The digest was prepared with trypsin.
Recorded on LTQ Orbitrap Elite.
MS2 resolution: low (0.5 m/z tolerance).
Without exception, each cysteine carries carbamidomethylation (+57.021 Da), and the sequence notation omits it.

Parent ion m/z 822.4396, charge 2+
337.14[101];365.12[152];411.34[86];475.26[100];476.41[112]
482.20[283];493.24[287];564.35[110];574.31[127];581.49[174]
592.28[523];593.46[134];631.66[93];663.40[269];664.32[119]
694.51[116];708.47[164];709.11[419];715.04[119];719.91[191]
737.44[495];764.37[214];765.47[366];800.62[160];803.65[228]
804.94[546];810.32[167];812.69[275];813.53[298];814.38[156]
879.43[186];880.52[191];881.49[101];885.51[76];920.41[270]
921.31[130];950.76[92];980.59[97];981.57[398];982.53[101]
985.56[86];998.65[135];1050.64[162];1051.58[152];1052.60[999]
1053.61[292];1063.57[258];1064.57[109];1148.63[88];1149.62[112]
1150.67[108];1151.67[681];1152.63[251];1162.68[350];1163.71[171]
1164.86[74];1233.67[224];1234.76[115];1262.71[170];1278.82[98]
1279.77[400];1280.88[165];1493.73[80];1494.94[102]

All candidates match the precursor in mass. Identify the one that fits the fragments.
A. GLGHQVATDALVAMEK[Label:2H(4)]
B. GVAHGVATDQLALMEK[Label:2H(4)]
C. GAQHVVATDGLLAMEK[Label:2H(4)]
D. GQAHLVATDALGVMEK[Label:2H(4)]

A. How many b and y ions match? 24 for A, 10 for B, 18 for C and 4 for D.

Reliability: firm
Explained peaks: {"411.34": "y3", "482.20": "y4", "581.49": "y5", "694.51": "y6", "765.47": "y7", "880.52": "y8", "981.57": "y9", "1052.60": "y10", "1151.67": "y11", "1279.77": "y12", "709.11": "y13++", "737.44": "y14++", "365.12": "b4", "493.24": "b5", "592.28": "b6", "663.40": "b7", "764.37": "b8", "879.43": "b9", "1063.57": "b11", "1162.68": "b12", "1233.67": "b13", "1493.73": "b15", "1262.71": "y12-NH3", "475.26": "b5-H2O", "574.31": "b6-H2O", "337.14": "a4", "564.35": "a6 or y5-NH3", "813.53": "precursor-H2O++", "593.46": "b6 M+1", "664.32": "b7 M+1", "881.49": "y8 M+1", "982.53": "y9 M+1", "1053.61": "y10 M+1", "1064.57": "b11 M+1", "1152.63": "y11 M+1", "1163.71": "b12 M+1", "1234.76": "b13 M+1", "1280.88": "y12 M+1"}